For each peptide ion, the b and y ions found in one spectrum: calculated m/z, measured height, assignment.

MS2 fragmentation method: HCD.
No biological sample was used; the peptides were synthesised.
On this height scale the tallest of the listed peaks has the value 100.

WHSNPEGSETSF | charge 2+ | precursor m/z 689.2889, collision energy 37
166.086 99 y1
253.118 73 y2
324.146 100 b2
354.166 4 y3
376.162 4 b6++
404.672 5 b7++
411.178 19 b3
448.188 3 b8++
525.220 43 b4
563.233 2 b10++
622.273 7 b5
751.316 19 b6
808.337 16 b7
853.357 3 y8
895.369 18 b8
1024.412 16 b9
1125.460 4 b10

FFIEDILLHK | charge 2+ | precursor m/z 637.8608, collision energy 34
147.113 31 y1
284.172 71 y2
295.144 100 b2
397.256 25 y3
510.340 20 y4
537.271 4 b4
564.327 12 y9++
623.424 13 y5
738.451 32 y6
980.578 95 y8
1127.646 10 y9

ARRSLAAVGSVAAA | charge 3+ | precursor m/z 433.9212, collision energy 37
161.092 22 y2
232.129 1 y3
328.204 2 b6++
363.722 8 b7++
413.256 7 b8++
441.767 24 b9++
471.279 57 b4
485.283 100 b10++
534.817 37 b11++
570.336 17 b12++
655.400 1 b6
726.437 1 b7
882.527 1 b9
969.559 3 b10

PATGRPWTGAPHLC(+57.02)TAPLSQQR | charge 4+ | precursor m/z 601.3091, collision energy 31
169.097 33 b2
175.119 17 y1
270.145 7 b3
364.706 31 y6++
400.225 4 y7++
410.544 26 b12+++
431.236 5 y3
448.239 9 b13+++
498.257 19 b10++
501.582 20 b14+++
518.268 21 y4
535.265 7 b15+++
546.783 8 b11++
587.306 13 y10++
615.312 25 b12++
671.854 8 b13++
704.362 17 y12++
728.405 100 y6
745.380 86 y20+++
769.059 82 y21+++
799.442 20 y7
837.912 12 b16++
900.490 18 y8
995.506 9 b10
1060.520 25 y9
1173.604 7 y10

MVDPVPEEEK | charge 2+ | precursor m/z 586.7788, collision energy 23
147.113 1 y1
231.116 54 b2
276.155 2 y2
346.143 52 b3
365.685 1 y6++
405.198 1 y3
414.211 14 y7++
443.196 2 b4
471.724 31 y8++
521.259 3 y9++
534.241 1 y4
542.264 9 b5
631.293 31 y5
639.317 1 b6
730.362 3 y6
768.360 1 b7
827.415 76 y7
897.402 1 b8
942.441 100 y8
1026.445 1 b9
1041.510 9 y9

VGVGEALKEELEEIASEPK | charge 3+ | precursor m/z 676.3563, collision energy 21
157.097 10 b2
244.166 26 y2
256.166 21 b3
313.187 9 b4
322.684 5 y6++
373.208 16 y3
387.206 6 y7++
442.230 10 b5
451.727 13 y8++
460.240 28 y4
506.769 20 b10++
508.269 14 y9++
513.267 12 b6
531.277 75 y5
563.311 32 b11++
626.351 22 b7
627.832 38 b12++
644.361 38 y6
692.354 92 b13++
701.359 16 y12++
748.896 42 b14++
773.404 42 y7
784.414 38 b15++
793.420 22 y14++
827.930 24 b16++
857.941 21 y15++
886.452 100 y16++
892.452 20 b17++
902.447 36 y8
935.986 24 y17++
964.497 41 y18++
1012.531 8 b10
1125.615 13 b11

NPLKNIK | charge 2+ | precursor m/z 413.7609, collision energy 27
147.113 18 y1
212.103 6 b2
260.197 4 y2
308.213 4 y5++
325.187 8 b3
356.739 100 y6++
374.240 13 y3
453.282 3 b4
502.335 20 y4
567.325 4 b5
615.419 21 y5
680.409 6 b6
712.472 20 y6

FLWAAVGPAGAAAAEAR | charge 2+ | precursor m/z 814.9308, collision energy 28
175.119 4 y1
246.156 3 y2
261.160 6 b2
394.206 1 y9++
446.236 2 y4
447.239 14 b3
471.244 3 y11++
517.273 2 y5
518.276 15 b4
520.778 1 y12++
588.310 4 y6
589.313 22 b5
659.347 3 y7
684.855 4 y15++
688.382 11 b6
716.369 9 y8
745.403 7 b7
787.406 2 y9
884.458 51 y10
913.493 1 b9
941.480 100 y11
1040.548 34 y12
1041.552 12 b11
1111.585 21 y13
1112.589 8 b12
1182.623 12 y14
1183.626 4 b13
1368.702 2 y15

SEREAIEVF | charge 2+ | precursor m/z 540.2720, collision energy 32
166.086 37 y1
265.155 10 y2
287.135 1 b5++
343.677 1 b6++
373.183 2 b3
394.197 2 y3
408.198 2 b7++
502.226 2 b4
573.263 9 b5
686.347 19 b6
815.389 100 b7
914.458 24 b8

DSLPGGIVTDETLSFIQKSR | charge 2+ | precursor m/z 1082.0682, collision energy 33
175.119 7 y1
203.066 9 b2
262.151 14 y2
316.150 4 b3
390.246 13 y3
413.203 1 b4
518.305 24 y4
527.246 9 b6
604.835 1 y10++
631.389 14 y5
640.330 25 b7
662.349 1 y11++
712.873 4 y12++
739.398 3 b8
762.407 8 y13++
778.457 14 y6
818.949 2 y14++
840.446 1 b9
847.460 8 y15++
865.489 34 y7
875.970 4 y16++
924.497 100 y17++
978.573 18 y8
981.039 6 y18++
1024.555 1 y19++
1079.621 22 y9
1208.663 28 y10
1323.690 24 y11
1424.738 51 y12
1523.806 33 y13
1636.891 3 y14
1693.912 2 y15
1750.933 3 y16
1847.986 6 y17

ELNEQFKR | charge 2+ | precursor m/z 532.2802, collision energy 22
175.119 46 y1
243.134 37 b2
303.214 17 y2
354.195 4 y5++
357.177 10 b3
411.217 100 y6++
450.282 27 y3
467.759 72 y7++
486.219 8 b4
578.341 40 y4
614.278 8 b5
707.383 34 y5
761.346 7 b6
821.426 75 y6
889.441 7 b7